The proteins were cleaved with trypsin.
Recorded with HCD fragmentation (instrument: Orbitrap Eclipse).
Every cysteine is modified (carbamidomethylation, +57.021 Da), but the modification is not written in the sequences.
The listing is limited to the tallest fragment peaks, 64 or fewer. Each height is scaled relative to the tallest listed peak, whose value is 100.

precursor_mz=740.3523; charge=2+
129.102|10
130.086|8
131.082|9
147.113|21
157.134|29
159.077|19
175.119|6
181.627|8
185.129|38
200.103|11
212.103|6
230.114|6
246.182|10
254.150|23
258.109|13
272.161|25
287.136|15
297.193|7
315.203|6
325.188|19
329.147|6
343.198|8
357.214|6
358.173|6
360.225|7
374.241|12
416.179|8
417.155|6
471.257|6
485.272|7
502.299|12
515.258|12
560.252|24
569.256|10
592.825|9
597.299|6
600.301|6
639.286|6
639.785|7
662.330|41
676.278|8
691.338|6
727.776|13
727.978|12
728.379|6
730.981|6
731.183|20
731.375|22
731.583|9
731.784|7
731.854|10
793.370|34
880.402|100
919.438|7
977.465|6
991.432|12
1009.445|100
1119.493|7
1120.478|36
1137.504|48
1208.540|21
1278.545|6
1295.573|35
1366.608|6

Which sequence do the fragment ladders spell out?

The precursor at m/z 740.3523 with charge 2+ has a neutral mass of 1478.690 Da.

Beginning at water plus a proton (19.018), read the y ions from the C-terminus:
y1 147.113: +128.095 = K
y2 246.182: +99.069 = V
y3 374.241: +128.059 = Q
y4 502.299: +128.058 = Q
y5 662.330: +160.031 = C(+57.02)
y6 793.370: +131.040 = M
y7 880.402: +87.032 = S
y8 1009.445: +129.043 = E
y9 1137.504: +128.059 = Q
y10 1208.540: +71.036 = A
y11 1295.573: +87.033 = S
y12 1366.608: +71.035 = A
From: last y ion; to: whole peptide (MH+); difference: 113.09 = L/I

The b-ion series, read from the N-terminus, with a start of 1.007 (one proton):
b2 185.129: +184.122 = possibly A + L/I
b3 272.161: +87.032 = S
b4 343.198: +71.037 = A
b5 471.257: +128.059 = Q
b6 600.301: +129.044 = E

The matched peptide is LASAQESMCQQVK, calculated mass 1478.686 Da. The mass differences alone cannot distinguish L from I.

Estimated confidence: confident
Assigned peaks: 147.113 (y1), 246.182 (y2), 374.241 (y3), 502.299 (y4), 662.330 (y5), 793.370 (y6), 880.402 (y7), 1009.445 (y8), 1137.504 (y9), 569.256 (y9++), 1208.540 (y10), 1295.573 (y11), 1366.608 (y12), 185.129 (b2), 272.161 (b3), 343.198 (b4), 471.257 (b5), 600.301 (b6), 129.102 (y1-H2O), 130.086 (y1-NH3), 357.214 (y3-NH3), 485.272 (y4-NH3), 991.432 (y8-H2O), 1119.493 (y9-H2O), 1120.478 (y9-NH3), 560.252 (y9-H2O++), 1278.545 (y11-NH3), 639.286 (y11-H2O++), 254.150 (b3-H2O), 325.188 (b4-H2O), 157.134 (a2), 315.203 (a4), 131.082 (internal-AS-CO), 159.077 (internal-AS), 200.103 (internal-AQ), 212.103 (internal-ASA-H2O), 230.114 (internal-ASA), 258.109 (internal-QE), 287.136 (internal-SAQ), 329.147 (internal-AQE), 358.173 (internal-ASAQ), 416.179 (internal-SAQE), 417.155 (internal-CQQ), 639.785 (y11-H2O++ isotope)